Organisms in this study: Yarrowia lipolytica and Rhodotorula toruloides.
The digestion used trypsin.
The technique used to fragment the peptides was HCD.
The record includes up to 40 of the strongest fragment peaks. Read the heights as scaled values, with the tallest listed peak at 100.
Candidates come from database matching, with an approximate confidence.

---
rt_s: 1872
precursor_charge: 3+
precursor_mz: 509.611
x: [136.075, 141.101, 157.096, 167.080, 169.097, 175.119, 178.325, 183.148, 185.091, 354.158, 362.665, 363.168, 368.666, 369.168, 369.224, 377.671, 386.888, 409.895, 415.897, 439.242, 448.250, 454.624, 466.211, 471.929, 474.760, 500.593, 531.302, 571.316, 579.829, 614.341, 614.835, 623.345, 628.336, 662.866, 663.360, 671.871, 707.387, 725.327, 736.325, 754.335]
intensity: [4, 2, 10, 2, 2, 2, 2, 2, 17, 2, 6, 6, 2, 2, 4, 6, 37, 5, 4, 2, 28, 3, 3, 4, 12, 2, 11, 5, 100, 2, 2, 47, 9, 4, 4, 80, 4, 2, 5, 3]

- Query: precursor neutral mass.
  Taking the proton mass 1.00728 off the m/z and then multiplying by 3 gives 1525.811 Da.

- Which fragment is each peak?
  y1 +R at 175.119, y3 +PP at 369.224, y7²⁺ at 439.242, y8²⁺ +A at 474.760, y9²⁺ +L at 531.302, y10²⁺ +P at 579.829, y11²⁺ +S at 623.345, y11³⁺ at 415.897, y12²⁺ +P at 671.871, y12³⁺ at 448.250, y13²⁺ +A at 707.387, y13³⁺ at 471.929, b2 +[Acetyl]-AA at 185.091, b12²⁺ at 628.336, y10-NH3²⁺ at 571.316, y11-H2O²⁺ at 614.341, y11-NH3²⁺ at 614.835, y12-H2O²⁺ at 662.866, y12-NH3²⁺ at 663.360, b2-H2O at 167.080, a2 at 157.096, internal AP-CO at 141.101, internal AP at 169.097

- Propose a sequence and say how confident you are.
  [Acetyl]-AAPSPLAQSHRPPR
Confidence: confident